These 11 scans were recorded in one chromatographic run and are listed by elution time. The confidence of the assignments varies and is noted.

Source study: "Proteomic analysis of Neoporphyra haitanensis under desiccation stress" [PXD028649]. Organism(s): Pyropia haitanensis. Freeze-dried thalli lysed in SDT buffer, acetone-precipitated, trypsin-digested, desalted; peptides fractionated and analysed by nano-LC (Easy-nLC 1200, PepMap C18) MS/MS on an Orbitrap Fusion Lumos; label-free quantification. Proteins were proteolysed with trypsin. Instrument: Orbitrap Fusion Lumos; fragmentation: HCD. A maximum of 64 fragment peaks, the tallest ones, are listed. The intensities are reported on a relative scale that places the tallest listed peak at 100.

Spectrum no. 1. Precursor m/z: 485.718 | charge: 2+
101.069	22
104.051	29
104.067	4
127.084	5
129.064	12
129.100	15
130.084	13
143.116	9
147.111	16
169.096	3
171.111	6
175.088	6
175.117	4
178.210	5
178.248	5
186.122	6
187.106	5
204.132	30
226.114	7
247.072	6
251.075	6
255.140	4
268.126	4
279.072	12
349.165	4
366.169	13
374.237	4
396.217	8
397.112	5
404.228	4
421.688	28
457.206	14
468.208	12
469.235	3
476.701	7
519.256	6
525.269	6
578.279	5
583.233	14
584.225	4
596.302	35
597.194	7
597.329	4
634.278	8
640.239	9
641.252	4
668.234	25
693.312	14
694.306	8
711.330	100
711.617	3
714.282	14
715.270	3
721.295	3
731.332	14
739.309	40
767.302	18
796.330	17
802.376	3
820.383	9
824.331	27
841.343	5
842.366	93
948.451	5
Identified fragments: {"y1 +K": 147.111, "y2 +G": 204.132, "y4 +AV": 374.237, "y5 +E(+21.98)": 525.269, "y6 +A": 596.302, "y7 +D": 711.330, "y8 +M": 842.366, "y8++": 421.688, "y9++ +A": 457.206, "b2 +GA": 129.064, "b6": 597.194, "b7 +A": 668.234, "b8 +V": 767.302, "b9 +G": 824.331, "y1-NH3": 130.084, "y2-H2O": 186.122, "y2-NH3": 187.106, "y6-H2O": 578.279, "y7-H2O": 693.312, "y7-NH3": 694.306, "a2": 101.069, "a7": 640.239, "a8": 739.309, "a9": 796.330, "int(AV)": 171.111, "Imm-M": 104.051}
Candidates:
  GAMDAEAVGK with a sodium ion in place of a proton (+21.982 Da); the site is not settled 90%
Precursor neutral mass: 969.421 Da

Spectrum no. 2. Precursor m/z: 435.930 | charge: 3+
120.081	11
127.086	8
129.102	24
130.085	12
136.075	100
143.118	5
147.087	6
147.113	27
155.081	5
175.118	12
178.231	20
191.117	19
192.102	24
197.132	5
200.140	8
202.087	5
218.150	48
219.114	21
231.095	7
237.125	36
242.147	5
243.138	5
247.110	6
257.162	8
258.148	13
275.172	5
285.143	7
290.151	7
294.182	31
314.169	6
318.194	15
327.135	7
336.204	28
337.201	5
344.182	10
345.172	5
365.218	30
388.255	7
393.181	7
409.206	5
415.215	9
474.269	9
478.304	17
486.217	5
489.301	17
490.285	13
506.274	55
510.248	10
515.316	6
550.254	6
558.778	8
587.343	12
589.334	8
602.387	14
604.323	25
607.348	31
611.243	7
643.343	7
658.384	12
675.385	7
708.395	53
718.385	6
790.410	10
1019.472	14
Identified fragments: {"y1 +K": 147.113, "y2 +Q": 275.172, "y3 +L": 388.255, "y4 +T": 489.301, "y5 +L": 602.387, "b3 +HVV": 336.204, "b5 +PG": 490.285, "b6 +N": 604.323, "y1-H2O": 129.102, "y1-NH3": 130.085, "y2-H2O": 257.162, "y2-NH3": 258.148, "b3-H2O": 318.194}
Candidates:
  HVVPGNVLTLQK selected as M+1 99%
PTMs: none; Chemical formula: C59H101N17O16; Matched intensity: 21%; Precursor neutral mass: 1304.768 Da (M+1 peak)

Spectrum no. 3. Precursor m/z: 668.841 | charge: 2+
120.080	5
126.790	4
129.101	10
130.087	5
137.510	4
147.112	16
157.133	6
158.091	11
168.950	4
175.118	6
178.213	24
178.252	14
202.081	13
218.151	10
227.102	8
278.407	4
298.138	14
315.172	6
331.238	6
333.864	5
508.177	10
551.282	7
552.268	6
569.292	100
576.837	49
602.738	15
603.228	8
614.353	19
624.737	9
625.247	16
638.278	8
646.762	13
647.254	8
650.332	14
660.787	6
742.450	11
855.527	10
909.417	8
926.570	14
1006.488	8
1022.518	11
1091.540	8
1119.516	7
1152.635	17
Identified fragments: {"y1 +K": 147.112, "y2 +A": 218.151, "y3 +L": 331.238, "y8": 909.417, "y9 +L": 1022.518, "b2 +SN": 202.081, "b3 +L": 315.172, "b10": 1119.516, "y1-H2O": 129.101, "y1-NH3": 130.087, "b3-NH3": 298.138, "a10": 1091.540}
Candidates:
  SNLLDDQPTLAK with a sodium ion in place of a proton (+21.982 Da) (unlocalised) 90%
Precursor neutral mass: 1335.667 Da

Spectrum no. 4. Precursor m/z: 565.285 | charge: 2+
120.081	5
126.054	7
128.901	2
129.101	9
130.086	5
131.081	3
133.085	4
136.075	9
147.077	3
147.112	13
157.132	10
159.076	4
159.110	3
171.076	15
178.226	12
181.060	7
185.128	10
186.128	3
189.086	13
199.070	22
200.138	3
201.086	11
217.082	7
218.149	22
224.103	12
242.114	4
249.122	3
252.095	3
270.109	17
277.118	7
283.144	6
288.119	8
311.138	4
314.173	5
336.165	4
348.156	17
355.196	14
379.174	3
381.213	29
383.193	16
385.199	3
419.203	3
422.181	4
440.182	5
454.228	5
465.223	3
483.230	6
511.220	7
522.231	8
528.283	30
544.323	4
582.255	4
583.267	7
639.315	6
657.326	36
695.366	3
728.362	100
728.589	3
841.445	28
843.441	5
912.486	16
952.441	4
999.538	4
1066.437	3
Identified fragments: {"y1 +K": 147.112, "y2 +A": 218.149, "y3 +Y": 381.213, "y4 +F": 528.283, "y5 +E": 657.326, "b2 +EA": 201.086, "y1-H2O": 129.101, "y1-NH3": 130.086, "y2-H2O": 200.138, "y5-H2O": 639.315, "b5-H2O": 454.228, "b6-H2O": 583.267, "int(EFY)": 440.182, "int(EFYA)": 511.220, "Imm-F": 120.081, "Imm-Y": 136.075}
Candidates:
  EAALSEFYAK selected as M+1 95%
PTMs: none; Chemical formula: C52H77N11O17; Matched intensity: 31%; Precursor neutral mass: 1128.555 Da (M+1 peak)

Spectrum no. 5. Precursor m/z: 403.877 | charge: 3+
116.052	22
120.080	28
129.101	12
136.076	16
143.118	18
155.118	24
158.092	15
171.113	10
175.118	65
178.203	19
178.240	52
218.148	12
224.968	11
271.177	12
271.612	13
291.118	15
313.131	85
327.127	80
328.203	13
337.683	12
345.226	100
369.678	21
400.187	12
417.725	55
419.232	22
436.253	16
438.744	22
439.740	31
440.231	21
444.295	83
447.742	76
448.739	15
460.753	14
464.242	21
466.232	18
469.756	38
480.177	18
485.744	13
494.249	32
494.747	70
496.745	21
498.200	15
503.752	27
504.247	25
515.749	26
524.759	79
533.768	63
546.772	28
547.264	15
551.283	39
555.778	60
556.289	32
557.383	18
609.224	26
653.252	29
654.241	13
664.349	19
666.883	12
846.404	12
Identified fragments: {"y1 +R": 175.118, "y3 +GL": 345.226, "y4 +V": 444.295, "y5 +I": 557.383, "y7++ +IE(+37.95)": 419.232, "y8++ +T": 469.756, "y10++ +GD": 555.778, "b6": 653.252, "y1-NH3": 158.092, "y2-NH3": 271.177, "y3-NH3": 328.203, "y8-H2O++": 460.753, "y10-H2O++": 546.772, "y10-NH3++": 547.264, "a2": 129.101}
Candidates:
  VGDTIEIVGLR with a calcium ion in place of two protons (+37.947 Da) (unlocalised) 90%
Precursor neutral mass: 1208.609 Da

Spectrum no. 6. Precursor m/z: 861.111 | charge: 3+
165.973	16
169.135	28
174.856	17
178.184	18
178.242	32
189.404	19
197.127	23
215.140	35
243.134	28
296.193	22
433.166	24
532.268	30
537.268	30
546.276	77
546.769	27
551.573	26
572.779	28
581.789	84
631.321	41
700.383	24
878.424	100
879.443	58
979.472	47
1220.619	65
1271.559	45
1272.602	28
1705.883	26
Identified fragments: {"y8": 878.424, "y9 +T": 979.472, "y12 +GAL": 1220.619, "b2 +EL": 243.134, "b10++": 546.276, "b11++ +A": 581.789, "b12++ +V": 631.321, "b8-H2O": 879.443, "b10-H2O++": 537.268, "b11-H2O++": 572.779, "a2": 215.140}
Candidates:
  ELVAFHEAGHAVVGALTPGYDEVAK selected as M+1 90%
PTMs: none; Chemical formula: C117H178N30O36; Matched intensity: 59%; Precursor neutral mass: 2580.311 Da (M+1 peak)

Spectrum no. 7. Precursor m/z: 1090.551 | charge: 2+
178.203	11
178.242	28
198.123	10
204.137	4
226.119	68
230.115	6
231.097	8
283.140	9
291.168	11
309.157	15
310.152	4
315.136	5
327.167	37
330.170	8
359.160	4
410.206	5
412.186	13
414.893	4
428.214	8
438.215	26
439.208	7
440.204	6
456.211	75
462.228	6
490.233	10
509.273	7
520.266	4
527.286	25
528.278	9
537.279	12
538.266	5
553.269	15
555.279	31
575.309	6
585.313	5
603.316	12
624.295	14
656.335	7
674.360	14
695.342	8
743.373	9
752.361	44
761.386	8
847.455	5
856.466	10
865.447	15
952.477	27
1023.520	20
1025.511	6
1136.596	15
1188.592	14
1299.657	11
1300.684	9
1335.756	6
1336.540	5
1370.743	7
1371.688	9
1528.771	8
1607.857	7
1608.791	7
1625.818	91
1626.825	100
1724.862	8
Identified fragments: {"y2 +GK": 204.137, "y3 +S": 291.168, "y5 +DF": 553.269, "y6 +A": 624.295, "y7 +A": 695.342, "y8 +G": 752.361, "y9 +I": 865.447, "y10 +S": 952.477, "y11 +A": 1023.520, "y12 +L": 1136.596, "y13 +Y": 1299.657, "y16 +GTA": 1528.771, "y17 +P": 1625.818, "y18 +V": 1724.862, "b2 +PQ": 226.119, "b3 +T": 327.167, "b4 +E": 456.211, "b5 +V": 555.279, "y17-NH3": 1608.791, "b3-H2O": 309.157, "a2": 198.123, "a4": 428.214, "a5": 527.286, "int(QT)": 230.115, "int(TE)": 231.097, "int(TEV)": 330.170, "int(QTE)": 359.160, "int(PGTAY)": 490.233, "int(PGTAYL)": 603.316, "y17 M+1": 1626.825}
Candidates:
  PQTEVPGTAYLASIGAADFSGK 99%
PTMs: none; Chemical formula: C97H150N24O33; Matched intensity: 71%; Precursor neutral mass: 2179.087 Da

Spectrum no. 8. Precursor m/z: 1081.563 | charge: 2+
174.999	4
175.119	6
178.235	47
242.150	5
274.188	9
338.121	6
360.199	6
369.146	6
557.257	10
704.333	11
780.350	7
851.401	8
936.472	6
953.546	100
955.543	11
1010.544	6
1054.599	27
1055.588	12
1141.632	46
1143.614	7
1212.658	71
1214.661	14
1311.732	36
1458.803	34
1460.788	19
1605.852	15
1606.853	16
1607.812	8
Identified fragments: {"y1 +R": 175.119, "y2 +V": 274.188, "y9": 953.546, "y10 +T": 1054.599, "y11 +S": 1141.632, "y12 +A": 1212.658, "y13 +V": 1311.732, "y14 +F": 1458.803, "y15 +F": 1605.852, "b3 +AVA": 242.150, "b6 +DAE": 557.257, "b7 +F": 704.333, "b8 +F": 851.401, "y15 M+1": 1606.853}
Candidates:
  AVADAEFFVASTPPTLAGE(+14.02)VR 80%
Precursor neutral mass: 2161.111 Da

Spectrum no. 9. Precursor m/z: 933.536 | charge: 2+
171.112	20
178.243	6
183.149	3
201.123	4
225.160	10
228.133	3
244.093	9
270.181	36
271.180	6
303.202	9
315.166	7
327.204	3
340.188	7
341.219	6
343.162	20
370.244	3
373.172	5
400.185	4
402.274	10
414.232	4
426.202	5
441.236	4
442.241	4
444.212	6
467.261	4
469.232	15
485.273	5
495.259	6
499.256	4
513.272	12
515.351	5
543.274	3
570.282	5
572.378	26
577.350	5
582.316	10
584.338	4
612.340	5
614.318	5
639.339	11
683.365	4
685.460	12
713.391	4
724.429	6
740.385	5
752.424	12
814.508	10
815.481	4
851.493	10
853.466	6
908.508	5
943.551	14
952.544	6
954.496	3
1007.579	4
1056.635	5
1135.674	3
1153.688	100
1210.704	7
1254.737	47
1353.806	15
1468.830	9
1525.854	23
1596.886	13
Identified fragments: {"y3 +GVK": 303.202, "y4 +V": 402.274, "y5 +L": 515.351, "y6 +G": 572.378, "y7 +I": 685.460, "y8 +E": 814.508, "y9 +E": 943.551, "y10 +I": 1056.635, "y11 +P": 1153.688, "y11++": 577.350, "y12 +T": 1254.737, "y13 +V": 1353.806, "y14 +D": 1468.830, "y15 +G": 1525.854, "y16 +A": 1596.886, "b2 +GI": 171.112, "b3 +V": 270.181, "b4 +A": 341.219, "b6 +GD": 513.272, "b7 +V": 612.340, "b8 +T": 713.391, "y11-H2O": 1135.674, "b6-H2O": 495.259, "a6": 485.273, "int(VT)": 201.123, "int(VAG)": 228.133, "int(AGD)": 244.093, "int(GLVG)": 327.204, "int(PIE)": 340.188, "int(VAGD)": 343.162, "int(GDVT)": 373.172, "int(TPIE)": 441.236, "int(PIEE)": 469.232, "int(PIEEI)": 582.316, "int(PIEEIG)": 639.339}
Candidates:
  GIVAGDVTPIEEIGLVGVK 99%
PTMs: none; Chemical formula: C84H144N20O27; Matched intensity: 76%; Precursor neutral mass: 1865.057 Da; Termini: one end was not made by the enzyme

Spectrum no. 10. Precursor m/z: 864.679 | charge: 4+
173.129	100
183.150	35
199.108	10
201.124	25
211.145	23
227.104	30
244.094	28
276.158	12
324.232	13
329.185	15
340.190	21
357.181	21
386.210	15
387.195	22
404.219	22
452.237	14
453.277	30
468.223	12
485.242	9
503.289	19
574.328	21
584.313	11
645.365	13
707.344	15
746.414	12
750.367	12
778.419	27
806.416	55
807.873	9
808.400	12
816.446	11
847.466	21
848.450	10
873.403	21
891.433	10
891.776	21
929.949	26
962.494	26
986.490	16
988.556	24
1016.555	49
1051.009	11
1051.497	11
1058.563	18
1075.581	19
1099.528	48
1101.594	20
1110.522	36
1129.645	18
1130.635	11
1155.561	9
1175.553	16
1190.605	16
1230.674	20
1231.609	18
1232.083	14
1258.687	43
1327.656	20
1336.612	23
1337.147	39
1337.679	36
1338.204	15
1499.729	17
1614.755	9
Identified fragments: {"y2 +EK": 276.158, "y3 +Q": 404.219, "y4 +V": 503.289, "y5 +A": 574.328, "y6 +A": 645.365, "y7 +T": 746.414, "y8 +T": 847.466, "y9 +D": 962.494, "y10 +I": 1075.581, "y11 +D": 1190.605, "y12 +H": 1327.656, "y14 +GD": 1499.729, "y14++": 750.367, "y15 +D": 1614.755, "y15++": 807.873, "y16++ +M": 873.403, "y17++ +L": 929.949, "y18++ +I": 986.490, "y19++ +E": 1051.009, "y20++ +P": 1099.528, "b2 +TV": 201.124, "b3 +Q": 329.185, "b7": 707.344, "b8 +V": 806.416, "b10 +PI": 1016.555, "b11 +I": 1129.645, "b12 +E": 1258.687, "y3-H2O": 386.210, "y3-NH3": 387.195, "y10-NH3": 1058.563, "y21-NH3++": 1155.561, "a2": 173.129, "a8": 778.419, "a10": 988.556, "int(PI)": 211.145, "int(EP)": 227.104, "int(PII)": 324.232, "int(IEP)": 340.190, "int(VQE)": 357.181, "int(PIIE)": 453.277}
Candidates:
  TVQDAGLVPIIEPEILMDGDHDIDTTAAVQEK and a sodium ion in place of a proton (+21.982 Da), position not fixed by the fragments 90%
Precursor neutral mass: 3454.687 Da

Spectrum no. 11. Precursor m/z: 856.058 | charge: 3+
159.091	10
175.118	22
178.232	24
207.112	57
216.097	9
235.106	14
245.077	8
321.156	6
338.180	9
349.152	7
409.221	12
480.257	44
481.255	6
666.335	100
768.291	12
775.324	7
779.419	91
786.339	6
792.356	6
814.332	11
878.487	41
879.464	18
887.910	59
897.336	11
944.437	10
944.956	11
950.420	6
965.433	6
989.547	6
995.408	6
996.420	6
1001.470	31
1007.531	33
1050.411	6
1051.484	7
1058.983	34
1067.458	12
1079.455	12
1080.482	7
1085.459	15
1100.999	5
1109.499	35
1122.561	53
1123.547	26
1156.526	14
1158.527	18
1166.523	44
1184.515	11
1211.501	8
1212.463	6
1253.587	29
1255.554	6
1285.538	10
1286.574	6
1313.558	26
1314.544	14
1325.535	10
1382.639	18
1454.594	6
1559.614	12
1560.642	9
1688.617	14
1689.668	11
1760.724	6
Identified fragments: none made
Candidates: not identified
Precursor neutral mass: 2565.152 Da